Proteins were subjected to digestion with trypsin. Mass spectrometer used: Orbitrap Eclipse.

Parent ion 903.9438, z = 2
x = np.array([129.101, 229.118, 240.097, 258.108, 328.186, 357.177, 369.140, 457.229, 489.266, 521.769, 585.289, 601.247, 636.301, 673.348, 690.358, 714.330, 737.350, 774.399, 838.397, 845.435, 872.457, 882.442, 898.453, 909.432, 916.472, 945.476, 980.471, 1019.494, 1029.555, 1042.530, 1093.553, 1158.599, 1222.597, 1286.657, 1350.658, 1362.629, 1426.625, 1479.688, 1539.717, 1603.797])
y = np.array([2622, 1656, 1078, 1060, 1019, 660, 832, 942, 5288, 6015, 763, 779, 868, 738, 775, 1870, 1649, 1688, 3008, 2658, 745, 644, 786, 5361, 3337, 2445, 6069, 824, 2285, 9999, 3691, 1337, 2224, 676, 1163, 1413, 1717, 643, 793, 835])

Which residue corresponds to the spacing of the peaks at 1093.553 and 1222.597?
For a gap of 129.044, the match is glutamate (E), with residue mass 129.043.

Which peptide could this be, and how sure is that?
1. LDVEQELAATTM[Oxidation]PSSAK (prob. 99%)

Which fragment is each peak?
y1-H2O	129.101
b2	229.118
internal EQ-H2O	240.097
internal EQ	258.108
b3	328.186
internal VEQ	357.177
b4	457.229
y5	489.266
b5	585.289
y6	636.301
y7-CH4SO	673.348
b6	714.330
y7	737.350
y8-CH4SO	774.399
y8	838.397
y9-CH4SO	845.435
b8	898.453
y9	909.432
y10-CH4SO	916.472
y10	980.471
y11-CH4SO	1029.555
y11	1093.553
y12-CH4SO	1158.599
y12	1222.597
y13-CH4SO	1286.657
y13	1350.658
y14	1479.688
Another precursor seems to contribute: SRPLSPYAM[Oxidation]YEDLKPPASPSPSFR (3+, m/z 903.78): y6 690.358, b8 872.457, y9 945.476, b9 1019.494, y10 1042.530, b12 1426.625, b13 1539.717